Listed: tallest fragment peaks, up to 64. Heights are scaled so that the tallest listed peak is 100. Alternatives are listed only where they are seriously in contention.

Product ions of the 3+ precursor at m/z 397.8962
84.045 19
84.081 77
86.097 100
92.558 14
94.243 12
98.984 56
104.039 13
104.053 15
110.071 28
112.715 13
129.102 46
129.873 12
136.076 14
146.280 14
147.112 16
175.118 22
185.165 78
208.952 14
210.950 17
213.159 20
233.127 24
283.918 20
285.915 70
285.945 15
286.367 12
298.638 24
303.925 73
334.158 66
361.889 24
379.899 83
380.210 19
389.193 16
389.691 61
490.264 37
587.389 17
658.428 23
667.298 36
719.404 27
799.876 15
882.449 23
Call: IVPYNTQTKK - 90%
Error: +0.7 ppm
Share of listed intensity explained: 34%
Protein: Penicillin-binding protein 1 (BATR1942_02680, A0ABN3Z7L4)
Protein's organism: Bacillus atrophaeus
Matched peaks: immonium L/I (86.097), a2 (185.165), immonium K-NH3 (84.081), y1-H2O (129.102), y8(2+) (490.264), y6 (719.404), b2 (213.159), immonium Q-NH3 (84.045), y1 (147.112), immonium Y (136.076)

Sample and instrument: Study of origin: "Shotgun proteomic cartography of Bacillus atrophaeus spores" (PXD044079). Sample organism: Bacillus atrophaeus ATCC 9372. The sample was digested using trypsin. Analysis was carried out on Q Exactive HF.